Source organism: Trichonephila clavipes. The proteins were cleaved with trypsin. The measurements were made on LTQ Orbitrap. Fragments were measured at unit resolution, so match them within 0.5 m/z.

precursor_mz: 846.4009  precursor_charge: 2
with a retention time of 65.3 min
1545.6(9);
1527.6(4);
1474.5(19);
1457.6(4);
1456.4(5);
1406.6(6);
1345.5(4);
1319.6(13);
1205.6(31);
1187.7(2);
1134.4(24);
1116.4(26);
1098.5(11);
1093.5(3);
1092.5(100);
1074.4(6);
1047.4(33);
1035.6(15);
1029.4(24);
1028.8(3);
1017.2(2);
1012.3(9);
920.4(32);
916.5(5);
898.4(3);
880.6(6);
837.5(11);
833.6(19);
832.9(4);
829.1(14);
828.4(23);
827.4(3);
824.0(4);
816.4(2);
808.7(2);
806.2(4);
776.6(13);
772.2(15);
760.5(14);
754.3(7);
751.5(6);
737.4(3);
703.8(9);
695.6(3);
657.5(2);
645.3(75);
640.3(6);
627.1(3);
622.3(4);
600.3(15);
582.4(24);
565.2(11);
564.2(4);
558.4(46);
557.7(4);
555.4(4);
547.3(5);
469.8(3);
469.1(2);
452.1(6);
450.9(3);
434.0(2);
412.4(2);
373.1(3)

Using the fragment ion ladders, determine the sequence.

Precursor at m/z 846.4009 and 2+, hence neutral mass 1690.787 Da.

The y-ion series, read from the C-terminus, with a start of 19.018 (water plus a proton):
y(n) 558.4: +539.4 = a gap (residues unknown)
y(n) 645.3: +86.9 = S
y(n) 776.6: +131.3 = M
y(n) 833.6: +57.0 = G
y(n) 920.4: +86.8 = S
y(n) 1035.6: +115.2 = D
y(n) 1092.5: +56.9 = G
y(n) 1205.6: +113.1 = L/I
y(n) 1319.6: +114.0 = N
y(n) 1406.6: +87.0 = S
Gap from the last y ion to MH+: 285.2 = a gap that fits E + R, or V + W (order open)

The b series is read from the N-terminus and starts from a proton (1.007):
b(n) 373.1: +372.1 = a mass that would fit W + W
b(n) 600.3: +227.2 = a gap that fits A + R, or K/Q + V, or L/I + N (order open)
b(n) 657.5: +57.2 = G
b(n) 772.2: +114.7 = D
b(n) 916.5: +144.3 = a gap that fits G + S (order open)
b(n) 1047.4: +130.9 = M
b(n) 1134.4: +87.0 = S
b(n) 1345.5: +211.1 = a gap that fits N + P (order open)
b(n) 1474.5: +129.0 = E
b(n) 1545.6: +71.1 = A
The gap from the last b ion to the whole peptide (MH+, less water) is 128.2, which corresponds to K/Q

Putting the steps together: <285.2>SNLGDSGMS<211.1>EA(K/Q). This is not a full sequence. L is written for L/I.

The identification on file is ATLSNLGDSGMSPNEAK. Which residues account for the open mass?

285.2 Da is ATL, whose residues add up to 285.169.
211.1 Da is PN, whose residues add up to 211.096.
The peptide's calculated mass is 1690.783 Da.

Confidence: confident, 99%
Assigned peaks: y11 (1092.5), y6 (645.3), y5 (558.4), b11 (1047.4), y9 (920.4), y12 (1205.6), b12-H2O (1116.4), b11-H2O (1029.4), b12 (1134.4), b6-H2O (582.4), b15 (1474.5), y8 (833.6), b6 (600.3), b8 (772.2), y10 (1035.6), y15^2+ (760.5), y7 (776.6), y13 (1319.6), precursor-H2O^2+ (837.5), y14^2+ (703.8), b16 (1545.6), b8-H2O (754.3), y11-H2O (1074.4), y14 (1406.6), b7-NH3 (640.3), b10 (916.5), b16-H2O (1527.6), b14 (1345.5), y11 13C (1093.5), b10-H2O (898.4), b4 (373.1), y12-H2O (1187.7), y8-NH3 (816.4), b7 (657.5)